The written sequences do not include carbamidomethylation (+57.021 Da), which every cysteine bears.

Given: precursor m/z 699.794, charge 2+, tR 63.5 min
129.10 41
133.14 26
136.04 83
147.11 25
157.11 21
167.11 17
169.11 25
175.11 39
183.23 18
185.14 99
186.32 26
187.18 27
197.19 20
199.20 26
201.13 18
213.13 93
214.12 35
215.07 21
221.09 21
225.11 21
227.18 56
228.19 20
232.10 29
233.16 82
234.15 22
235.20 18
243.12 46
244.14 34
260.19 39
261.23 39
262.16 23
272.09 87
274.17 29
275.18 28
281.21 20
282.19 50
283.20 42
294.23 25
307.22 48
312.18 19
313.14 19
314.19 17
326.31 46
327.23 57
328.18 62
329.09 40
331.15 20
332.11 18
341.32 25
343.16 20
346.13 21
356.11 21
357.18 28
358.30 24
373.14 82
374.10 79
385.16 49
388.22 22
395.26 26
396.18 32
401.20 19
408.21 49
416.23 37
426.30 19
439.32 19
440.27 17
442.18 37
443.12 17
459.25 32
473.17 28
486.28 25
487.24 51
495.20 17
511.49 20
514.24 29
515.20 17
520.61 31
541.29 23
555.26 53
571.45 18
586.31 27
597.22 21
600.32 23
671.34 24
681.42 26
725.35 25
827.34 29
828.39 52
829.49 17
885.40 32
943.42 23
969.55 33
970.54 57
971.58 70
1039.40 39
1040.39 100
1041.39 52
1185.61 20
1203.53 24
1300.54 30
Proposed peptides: {"[-17.0265]-QCLECGLFTCK": "90%"}
Modified residues: cyclisation to pyroglutamate on the N-terminus
Calculated monoisotopic mass: 1397.5778 Da
Matched intensity: 15%
From protein: Melanophilin (MLPH, Q9BV36)
Location: 80-90
Protein's organism: Homo sapiens
Neutral mass: 1397.573 Da
Residues whose order the peaks leave open: Q1-C2, G6-L7
Peak labels:
* 129.10 = y(1)-H2O+
* 147.11 = y(1)+
* 272.09 = b(2)+
* 307.22 = y(2)+
* 357.18 = a(3)+
* 385.16 = b(3)+
* 408.21 = y(3)+
* 486.28 = a(4)+
* 514.24 = b(4)+
* 555.26 = y(4)+
* 725.35 = y(6)+
* 827.34 = b(7)-NH3+
* 885.40 = y(7)+

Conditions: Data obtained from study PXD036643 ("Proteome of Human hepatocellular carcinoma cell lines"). Organism: Homo sapiens. Recorded for this sample: run type: fraction series; strain: HCCLM3; material: cultured cells; health: hepatocellular carcinoma; medium: DMEM with 10% fetal bovine serum; extract: whole-cell lysate tryptic peptides, high-pH reversed-phase fractionated; fraction: 4. Digestion enzyme: trypsin. Fragment spectra were generated by HCD and measured on Q Exactive HF. Fragment tolerance: 0.5 m/z.